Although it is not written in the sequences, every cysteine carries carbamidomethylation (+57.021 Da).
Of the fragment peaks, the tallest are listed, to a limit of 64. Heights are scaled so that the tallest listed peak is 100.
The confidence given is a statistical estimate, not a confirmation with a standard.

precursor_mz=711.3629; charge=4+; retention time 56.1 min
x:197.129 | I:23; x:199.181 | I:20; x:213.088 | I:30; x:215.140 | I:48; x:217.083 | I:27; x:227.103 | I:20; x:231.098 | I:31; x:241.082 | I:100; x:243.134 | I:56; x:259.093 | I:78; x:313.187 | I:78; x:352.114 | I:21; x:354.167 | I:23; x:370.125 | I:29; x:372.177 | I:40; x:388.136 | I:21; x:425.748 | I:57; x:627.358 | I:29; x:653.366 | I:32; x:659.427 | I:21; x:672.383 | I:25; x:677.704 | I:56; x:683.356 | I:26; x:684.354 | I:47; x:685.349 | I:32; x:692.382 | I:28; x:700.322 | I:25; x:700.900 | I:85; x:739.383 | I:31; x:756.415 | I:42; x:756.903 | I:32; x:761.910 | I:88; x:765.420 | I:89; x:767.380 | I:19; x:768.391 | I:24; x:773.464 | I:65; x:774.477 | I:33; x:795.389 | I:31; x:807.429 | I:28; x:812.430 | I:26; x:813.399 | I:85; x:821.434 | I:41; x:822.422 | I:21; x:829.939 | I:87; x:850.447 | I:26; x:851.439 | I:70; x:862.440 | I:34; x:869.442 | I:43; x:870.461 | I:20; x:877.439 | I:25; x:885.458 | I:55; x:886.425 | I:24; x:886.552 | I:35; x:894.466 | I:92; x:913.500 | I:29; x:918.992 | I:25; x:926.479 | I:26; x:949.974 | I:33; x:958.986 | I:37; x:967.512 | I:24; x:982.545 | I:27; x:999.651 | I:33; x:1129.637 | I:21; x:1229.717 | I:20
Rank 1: IAQLEEELEEEQ(deam)GNTELINDRLKK
Estimated confidence: firm, 98%
Next best: none
Modified residues: deamidation on Q12
Formula: C120H200N32O47
Protein: Myosin-9 (MYH9, P35579)
Observed mass: 2841.422 Da
Residues the ladder does not order: I1-Q3, L4-E6, T15-E16, D20-K24
Peak assignments: internal EE-H2O at 241.082, y15^2 at 894.466, y13^2 at 765.420, y14^2 at 829.939, b7 at 813.399, y12^2 at 700.900, internal EE at 259.093, b3 at 313.187, y6 at 773.464, internal LE at 243.134, y15-H2O^2 at 885.458, internal LE-CO at 215.140, b6 at 684.354, y13-H2O^2 at 756.415, y14-NH3^2 at 821.434, internal LEE at 372.177, y16^2 at 958.986, y7 at 886.552, y8 at 999.651, y16-H2O^2 at 949.974, y13-NH3^2 at 756.903, internal TE at 231.098, b7-H2O at 795.389, internal TE-H2O at 213.088, internal EEE-H2O at 370.125, y12-NH3^2 at 692.382, b8 at 926.479, y11^2 at 672.383, internal LEE-H2O at 354.167, internal EEE at 388.136, y5 at 659.427, y10 at 1229.717

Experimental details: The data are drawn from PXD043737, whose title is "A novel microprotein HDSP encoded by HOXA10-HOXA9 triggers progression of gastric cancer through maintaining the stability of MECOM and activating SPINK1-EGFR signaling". The sample is from Homo sapiens. The proteins were cleaved with trypsin. Recorded with HCD fragmentation (instrument: Q Exactive HF).